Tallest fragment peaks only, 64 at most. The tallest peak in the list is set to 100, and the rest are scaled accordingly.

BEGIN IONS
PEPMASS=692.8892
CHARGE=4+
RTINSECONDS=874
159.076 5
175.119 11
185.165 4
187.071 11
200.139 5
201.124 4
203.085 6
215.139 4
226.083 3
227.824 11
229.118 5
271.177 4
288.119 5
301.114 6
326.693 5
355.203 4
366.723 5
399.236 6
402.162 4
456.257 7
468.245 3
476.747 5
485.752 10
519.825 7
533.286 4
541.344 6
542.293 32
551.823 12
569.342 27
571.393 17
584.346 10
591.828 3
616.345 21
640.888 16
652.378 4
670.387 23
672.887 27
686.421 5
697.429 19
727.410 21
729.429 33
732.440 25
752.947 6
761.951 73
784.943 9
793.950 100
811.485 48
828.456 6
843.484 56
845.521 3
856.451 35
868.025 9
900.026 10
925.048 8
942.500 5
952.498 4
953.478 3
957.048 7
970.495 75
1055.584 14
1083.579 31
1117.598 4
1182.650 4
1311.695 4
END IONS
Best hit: RLEGLTGENLVELLEM[Oxidation]RLDALVLR, firm
PTMs: oxidation on M16
Theoretical neutral mass: 2767.5266 Da
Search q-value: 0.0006
Measured neutral mass: 2767.528 Da
Residues the ladder does not order: R1-E3, M16-L18, A20-L23
Annotated peaks:
m/z 793.950: y13++
m/z 970.495: b9+
m/z 761.951: y13-CH4SO++
m/z 843.484: y14++
m/z 811.485: y14-CH4SO++
m/z 856.451: b8+
m/z 729.429: y12++
m/z 542.293: b10++
m/z 1083.579: b10+
m/z 672.887: y11++
m/z 569.342: b5+
m/z 670.387: b6+
m/z 616.345: y10++
m/z 727.410: b7+
m/z 697.429: y12-CH4SO++
m/z 571.393: y5+
m/z 640.888: y11-CH4SO++
m/z 1055.584: a10+
m/z 551.823: y9++
m/z 187.071: int(EG)
m/z 175.119: y1+
m/z 900.026: y15++
m/z 485.752: b9++
m/z 584.346: y10-CH4SO++
m/z 784.943: y13-H2O++
m/z 868.025: y15-CH4SO++
m/z 925.048: y16-CH4SO++
m/z 519.825: y9-CH4SO++
m/z 456.257: b4+
m/z 957.048: y16++
m/z 399.236: b3+
m/z 301.114: int(GEN)
m/z 541.344: a5+
m/z 828.456: a8+
m/z 229.118: int(VE)
m/z 288.119: int(TGE)
m/z 159.076: int(TG)
m/z 476.747: b9-H2O++
m/z 942.500: a9+
m/z 686.421: y6+
m/z 326.693: b6-H2O++
m/z 533.286: b10-H2O++
m/z 201.124: int(VE-CO)
m/z 402.162: int(TGEN)
m/z 355.203: b7-H2O++
m/z 271.177: y2-NH3+
m/z 652.378: b6-H2O+
m/z 1311.695: b12+
m/z 1182.650: b11+
m/z 215.139: int(LT)
m/z 591.828: b11++

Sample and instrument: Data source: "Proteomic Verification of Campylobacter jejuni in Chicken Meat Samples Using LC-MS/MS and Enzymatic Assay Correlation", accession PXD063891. Sample details: material: bacterial colonies isolated from retail chicken meat; medium: selective agar, microaerobic, 37 °C; extract: whole-cell lysate, in-gel trypsin digest. Digestion of the proteins employed trypsin. MS/MS acquired on Orbitrap Exploris 240.